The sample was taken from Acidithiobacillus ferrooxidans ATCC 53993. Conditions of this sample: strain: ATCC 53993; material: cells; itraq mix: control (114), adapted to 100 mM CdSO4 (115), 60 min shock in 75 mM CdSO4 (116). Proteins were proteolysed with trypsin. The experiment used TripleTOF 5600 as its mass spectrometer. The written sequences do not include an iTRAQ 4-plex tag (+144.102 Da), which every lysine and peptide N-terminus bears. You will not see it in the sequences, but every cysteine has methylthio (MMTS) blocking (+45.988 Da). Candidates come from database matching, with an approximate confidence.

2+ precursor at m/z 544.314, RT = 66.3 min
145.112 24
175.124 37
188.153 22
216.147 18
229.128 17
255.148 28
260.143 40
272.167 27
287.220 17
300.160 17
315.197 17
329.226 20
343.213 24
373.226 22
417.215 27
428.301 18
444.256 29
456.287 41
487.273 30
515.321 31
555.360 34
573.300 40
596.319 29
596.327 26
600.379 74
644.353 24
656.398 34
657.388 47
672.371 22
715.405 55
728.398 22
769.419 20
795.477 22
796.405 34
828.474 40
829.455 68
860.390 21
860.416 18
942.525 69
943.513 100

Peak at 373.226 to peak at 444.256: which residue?
The distance between the peaks is 71.030, which fits the residue mass of alanine (A), 71.037.

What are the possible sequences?
- DLAEVIQR 90%

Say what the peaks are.
mz,ion
373.226,b(2)
444.256,b(3)
515.321,y(4)
573.300,b(4)
672.371,b(5)
715.405,y(6)

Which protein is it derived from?
Aminopeptidase N (pepN, A0A179BFG7), residues 862 to 869 (not unique: other genes encoding it, 1).

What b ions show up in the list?
b2, b3, b4 and b5.